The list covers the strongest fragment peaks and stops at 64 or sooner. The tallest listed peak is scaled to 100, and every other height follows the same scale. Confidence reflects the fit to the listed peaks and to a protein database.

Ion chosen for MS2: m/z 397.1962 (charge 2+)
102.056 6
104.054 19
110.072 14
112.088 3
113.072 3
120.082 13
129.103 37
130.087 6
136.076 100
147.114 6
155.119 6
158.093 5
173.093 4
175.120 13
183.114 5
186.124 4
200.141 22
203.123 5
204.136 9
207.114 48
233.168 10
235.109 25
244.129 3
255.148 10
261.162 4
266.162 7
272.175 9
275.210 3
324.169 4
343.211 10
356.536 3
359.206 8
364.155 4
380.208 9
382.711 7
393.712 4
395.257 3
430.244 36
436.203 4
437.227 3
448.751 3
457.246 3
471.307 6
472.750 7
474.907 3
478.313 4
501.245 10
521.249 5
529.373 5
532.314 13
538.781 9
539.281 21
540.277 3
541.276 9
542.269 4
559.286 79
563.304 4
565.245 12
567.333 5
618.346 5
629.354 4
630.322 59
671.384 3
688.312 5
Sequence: YAEASPR
Estimated probability: 99%
Modifications: none
Calculated mass: 792.3766 Da
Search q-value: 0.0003
Protein: Gingipain domain-containing protein (C3Y92_03955, A0A4P6HYL8)
Location: 224-230
Precursor neutral mass: 792.378 Da
Order not shown by the fragments: none
Assignments:
102.056 6 E immonium
104.054 19 unassigned
110.072 14 unassigned
112.088 3 R-NH3 immonium
113.072 3 unassigned
120.082 13 unassigned
129.103 37 unassigned
130.087 6 unassigned
136.076 100 Y immonium
147.114 6 unassigned
155.119 6 unassigned
158.093 5 y1-NH3
173.093 4 unassigned
175.120 13 y1
183.114 5 unassigned
186.124 4 unassigned
200.141 22 unassigned
203.123 5 unassigned
204.136 9 unassigned
207.114 48 a2
233.168 10 unassigned
235.109 25 b2
244.129 3 unassigned
255.148 10 y2-NH3
261.162 4 unassigned
266.162 7 unassigned
272.175 9 y2
275.210 3 unassigned
324.169 4 unassigned
343.211 10 unassigned
356.536 3 unassigned
359.206 8 y3
364.155 4 b3
380.208 9 unassigned
382.711 7 unassigned
393.712 4 unassigned
395.257 3 unassigned
430.244 36 y4
436.203 4 unassigned
437.227 3 unassigned
448.751 3 unassigned
457.246 3 unassigned
471.307 6 unassigned
472.750 7 unassigned
474.907 3 unassigned
478.313 4 unassigned
501.245 10 unassigned
521.249 5 unassigned
529.373 5 unassigned
532.314 13 unassigned
538.781 9 unassigned
539.281 21 unassigned
540.277 3 unassigned
541.276 9 y5-H2O
542.269 4 y5-NH3
559.286 79 y5
563.304 4 unassigned
565.245 12 unassigned
567.333 5 unassigned
618.346 5 unassigned
629.354 4 unassigned
630.322 59 y6
671.384 3 unassigned
688.312 5 unassigned

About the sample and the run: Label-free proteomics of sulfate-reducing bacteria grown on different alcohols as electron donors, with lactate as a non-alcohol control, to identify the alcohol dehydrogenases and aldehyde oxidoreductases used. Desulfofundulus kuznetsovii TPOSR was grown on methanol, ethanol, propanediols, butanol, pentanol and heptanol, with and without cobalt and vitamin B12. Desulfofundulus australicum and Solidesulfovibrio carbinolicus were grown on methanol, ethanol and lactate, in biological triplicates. Experimental condition: material: cells; genotype: wild type; treatment: electron donor: methanol; dose: 20 mM; medium: sulfate basal medium with cobalt and vitamin B12; time: mid-exponential phase. Cleaved with trypsin. Fragmentation by HCD; spectra measured on Orbitrap Exploris 480.